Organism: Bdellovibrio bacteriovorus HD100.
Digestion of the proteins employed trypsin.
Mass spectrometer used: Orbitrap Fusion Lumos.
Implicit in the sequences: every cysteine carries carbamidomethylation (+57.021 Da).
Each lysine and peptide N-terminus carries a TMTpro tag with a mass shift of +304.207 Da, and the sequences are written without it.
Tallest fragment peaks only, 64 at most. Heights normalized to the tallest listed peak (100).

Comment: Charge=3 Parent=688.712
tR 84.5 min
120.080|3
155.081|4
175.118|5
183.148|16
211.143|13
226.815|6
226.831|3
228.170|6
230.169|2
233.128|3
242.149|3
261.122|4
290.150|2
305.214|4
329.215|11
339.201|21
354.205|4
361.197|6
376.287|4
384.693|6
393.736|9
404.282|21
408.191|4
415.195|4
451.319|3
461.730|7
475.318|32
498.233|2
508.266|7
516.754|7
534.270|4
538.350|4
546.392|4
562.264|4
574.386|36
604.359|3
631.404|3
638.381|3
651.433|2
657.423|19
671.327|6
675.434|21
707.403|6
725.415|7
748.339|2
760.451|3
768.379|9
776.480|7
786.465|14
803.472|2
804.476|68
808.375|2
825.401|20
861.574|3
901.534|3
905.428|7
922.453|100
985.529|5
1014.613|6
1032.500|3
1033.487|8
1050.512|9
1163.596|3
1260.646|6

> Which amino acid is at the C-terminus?
That is arginine (R).

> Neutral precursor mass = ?
Neutral mass = 3 × (m/z − 1.00728) = 2063.114 Da.

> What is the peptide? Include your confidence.
VAVTEPLQPGPYFWR (confident)

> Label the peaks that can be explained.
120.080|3 imm. F
155.081|4 int(PG)
175.118|5 y1
183.148|16 int(PL-CO)
211.143|13 int(PL)
226.815|6 unassigned
226.831|3 unassigned
228.170|6 unassigned
230.169|2 unassigned
233.128|3 int(PY-CO)
242.149|3 int(LQ)
261.122|4 int(PY)
290.150|2 unassigned
305.214|4 cleaved tag
329.215|11 unassigned
339.201|21 int(PLQ)
354.205|4 unassigned
361.197|6 y2
376.287|4 a1
384.693|6 y5^2+
393.736|9 unassigned
404.282|21 b1
408.191|4 int(PYF)
415.195|4 int(PGPY)
451.319|3 unassigned
461.730|7 y7^2+
475.318|32 b2
498.233|2 unassigned
508.266|7 y3
516.754|7 unassigned
534.270|4 unassigned
538.350|4 unassigned
546.392|4 a3
562.264|4 int(PGPYF)
574.386|36 b3
604.359|3 unassigned
631.404|3 unassigned
638.381|3 unassigned
651.433|2 unassigned
657.423|19 b4-H2O
671.327|6 y4
675.434|21 b4
707.403|6 unassigned
725.415|7 unassigned
748.339|2 int(PGPYFW)
760.451|3 unassigned
768.379|9 y5
776.480|7 a5
786.465|14 b5-H2O
803.472|2 unassigned
804.476|68 b5
808.375|2 y6-NH3
825.401|20 y6
861.574|3 unassigned
901.534|3 b6
905.428|7 y7-NH3
922.453|100 y7
985.529|5 unassigned
1014.613|6 b7
1032.500|3 unassigned
1033.487|8 y8-NH3
1050.512|9 y8
1163.596|3 y9
1260.646|6 y10

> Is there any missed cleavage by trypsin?
Count: 0.

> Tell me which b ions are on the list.
b1, b2, b3, b4, b5, b6 and b7.

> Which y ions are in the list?
y1, y2, y3, y4, y5, y6, y7, y8, y9 and y10.

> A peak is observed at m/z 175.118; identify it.
The peak at m/z 175.118 belongs to y1, i.e. the last residue (R), charge 1+.